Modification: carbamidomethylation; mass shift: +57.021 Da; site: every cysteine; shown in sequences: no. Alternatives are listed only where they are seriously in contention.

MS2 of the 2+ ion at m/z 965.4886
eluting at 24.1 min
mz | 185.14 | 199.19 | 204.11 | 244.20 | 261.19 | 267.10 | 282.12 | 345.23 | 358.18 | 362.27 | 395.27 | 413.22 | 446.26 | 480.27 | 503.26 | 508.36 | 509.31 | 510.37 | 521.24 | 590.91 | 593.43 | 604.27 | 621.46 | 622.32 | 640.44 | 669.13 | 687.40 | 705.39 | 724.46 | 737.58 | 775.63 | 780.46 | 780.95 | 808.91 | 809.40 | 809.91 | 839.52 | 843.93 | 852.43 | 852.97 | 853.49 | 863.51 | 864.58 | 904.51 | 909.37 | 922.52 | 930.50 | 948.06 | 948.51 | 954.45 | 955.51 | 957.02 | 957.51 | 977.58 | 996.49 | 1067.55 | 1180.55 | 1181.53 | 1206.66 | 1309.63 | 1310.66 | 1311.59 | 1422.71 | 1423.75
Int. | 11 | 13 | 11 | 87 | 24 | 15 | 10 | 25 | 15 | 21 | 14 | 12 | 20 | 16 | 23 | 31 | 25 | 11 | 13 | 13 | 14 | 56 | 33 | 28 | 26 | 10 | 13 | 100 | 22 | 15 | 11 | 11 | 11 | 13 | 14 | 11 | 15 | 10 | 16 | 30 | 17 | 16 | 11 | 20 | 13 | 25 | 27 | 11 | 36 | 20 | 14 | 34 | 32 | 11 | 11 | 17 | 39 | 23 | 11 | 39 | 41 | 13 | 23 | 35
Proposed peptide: ILSGHLNQIDDTNFTGGK (0.99)
Formula: C83H132N24O29
Theoretical neutral mass: 1928.9592 Da
Matched intensity: 37%
Backbone bonds with an ion: 13 of 17
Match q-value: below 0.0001
Protein match: Aconitate hydratase (Nmar_1482, A9A4S4)
Organism: Nitrosopumilus maritimus
Neutral mass: 1928.963 Da
Residues the ladder does not order: N7-Q8, T12-N13, G17-K18
Annotation: a2 at 199.19 | y2 at 204.11 | y3-NH3 at 244.20 | y3 at 261.19 | y4-NH3 at 345.23 | y4 at 362.27 | b5 at 508.36 | y5 at 509.31 | y5 13C at 510.37 | a6 at 593.43 | b6 at 621.46 | y7 at 724.46 | y14²⁺ at 780.46 | y15²⁺ at 808.91 | y8 at 839.52 | y16²⁺ at 852.43 | b8 at 863.51 | b8 13C at 864.58 | y9 at 954.45 | y9 13C at 955.51 | y10 at 1067.55 | b11 at 1206.66 | y12 at 1309.63 | y13 at 1422.71

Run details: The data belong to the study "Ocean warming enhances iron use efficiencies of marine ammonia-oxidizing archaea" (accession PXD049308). Source organism: Nitrosopumilus maritimus SCM1. Experimental condition: strain: SCM1; material: whole cells; medium: trace metal clean medium with 1 mM ammonia. The protein sample was treated with trypsin for digestion. Acquired on Orbitrap Fusion. The fragment scans are low resolution (about ±0.5 m/z).